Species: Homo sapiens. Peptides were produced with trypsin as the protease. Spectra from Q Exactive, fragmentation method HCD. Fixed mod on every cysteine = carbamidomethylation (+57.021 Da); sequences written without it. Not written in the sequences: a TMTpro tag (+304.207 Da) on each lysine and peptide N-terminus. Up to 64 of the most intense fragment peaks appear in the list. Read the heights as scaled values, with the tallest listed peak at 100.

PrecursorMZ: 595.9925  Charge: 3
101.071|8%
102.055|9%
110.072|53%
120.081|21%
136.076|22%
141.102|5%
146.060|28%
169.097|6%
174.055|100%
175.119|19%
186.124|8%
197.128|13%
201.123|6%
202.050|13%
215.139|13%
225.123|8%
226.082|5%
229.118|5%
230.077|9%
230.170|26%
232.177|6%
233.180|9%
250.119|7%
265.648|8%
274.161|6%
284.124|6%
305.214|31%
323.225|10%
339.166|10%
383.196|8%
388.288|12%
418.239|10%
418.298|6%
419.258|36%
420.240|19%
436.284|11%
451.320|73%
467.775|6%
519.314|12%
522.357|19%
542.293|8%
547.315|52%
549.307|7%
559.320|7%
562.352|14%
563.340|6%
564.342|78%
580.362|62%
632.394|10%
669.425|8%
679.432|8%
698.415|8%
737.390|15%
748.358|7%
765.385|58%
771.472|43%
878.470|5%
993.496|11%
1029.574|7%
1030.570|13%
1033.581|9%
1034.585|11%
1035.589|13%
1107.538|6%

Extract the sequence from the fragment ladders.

Converting the precursor at m/z 595.9925 (3+) to neutral mass gives 1784.956 Da.

y series, read from the C-terminus, starting from water plus a proton (19.018):
y1 451.320: +432.302 = K(+304.21)
y2 580.362: +129.042 = E
y3 679.432: +99.070 = V
Intact peptide (MH+) less the final y ion: 1106.53 = a stretch of undetermined residues

b series, read from the N-terminus, beginning at a proton (1.007):
b1 419.258: +418.251 = N with the terminal +304.21
b2 547.315: +128.057 = Q
b 765.385: +218.070 = possibly A + M(+15.99), or M + S (order not shown)
b 878.470: +113.085 = L/I
b 993.496: +115.026 = D
b 1107.538: +114.042 = N
Subtracting water and the last b ion from MH+: 660.41 = a stretch of undetermined residues

From these steps alone: NQ{218.070}LDNVEK. L is written for L/I.

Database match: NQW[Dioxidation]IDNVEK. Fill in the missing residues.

218.070 = W[Dioxidation] (calculated 218.069)
Whole peptide: calculated 1784.955 Da, measured 1784.956.

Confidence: 90%
Identified fragments: y1 at 451.320 | y2 at 580.362 | b3 at 765.385 | b2 at 547.315 | b1 at 419.258 | whole tag at 305.214 | a3 at 737.390 | y2-H2O at 562.352 | b5 at 993.496 | immonium E at 102.055 | immonium Q at 101.071 | y3 at 679.432 | b3-NH3 at 748.358 | b6 at 1107.538 | y2-NH3 at 563.340 | b4 at 878.470